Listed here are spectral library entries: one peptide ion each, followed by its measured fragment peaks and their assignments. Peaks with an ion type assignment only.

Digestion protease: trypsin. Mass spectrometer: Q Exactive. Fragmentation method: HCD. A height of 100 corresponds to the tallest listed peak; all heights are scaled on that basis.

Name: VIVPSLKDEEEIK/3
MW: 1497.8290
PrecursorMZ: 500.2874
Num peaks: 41
102.0557 3 Imm-E
129.1026 24 y1-H2O+
130.0866 11 y1-NH3+
147.1131 24 y1+
157.0975 6 int. PS-CO
167.0821 6 int. PS-H2O
169.1340 7 int. VP-CO
185.0926 11 int. PS
185.1653 100 a2+
197.1289 6 int. VP
213.1602 59 b2+
242.1868 4 y2-H2O+
260.1976 20 y2+
266.1498 2 int. VPS-H2O
280.1662 6 int. PSL-H2O
284.1613 3 int. VPS
298.1771 4 int. PSL
312.2291 2 b3+
371.2289 2 y3-H2O+
389.2390 2 y3+
396.5446 5 y10+++
426.2751 3 int. PSLK
445.7267 4 y7++
502.2725 4 y8++
503.1627 3 int. DEEE
518.2844 3 y4+
536.7797 3 y9-H2O++
541.2960 3 int. PSLKD
545.7862 13 y9++
585.3084 7 y10-H2O++
594.3129 91 y10++
634.8427 4 y11-H2O++
643.8472 28 y11++
647.3262 5 y5+
700.3924 2 y12++
744.3412 3 y6-H2O+
762.3527 14 y6+
890.4479 14 y7+
1003.5346 8 y8+
1090.5640 13 y9+
1187.6171 10 y10+
Conf.: near certain

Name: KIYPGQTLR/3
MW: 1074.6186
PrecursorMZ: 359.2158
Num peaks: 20
101.0715 25 Imm-Q
101.1080 9 a1+
136.0760 66 Imm-Y
158.0926 13 y1-NH3+
175.1193 100 y1+
283.1407 8 int. PGQ
288.2036 27 y2+
327.1905 8 y6-H2O++
327.6834 10 y6-NH3++
377.2552 12 a3+
387.2398 11 b3-H2O+
388.2231 10 b3-NH3+
389.2519 56 y3+
405.2506 71 b3+
500.2841 23 y4-NH3+
517.3096 19 y4+
556.3209 8 y5-H2O+
557.3057 19 y5-NH3+
559.3286 8 b5+
574.3297 12 y5+
Conf.: near certain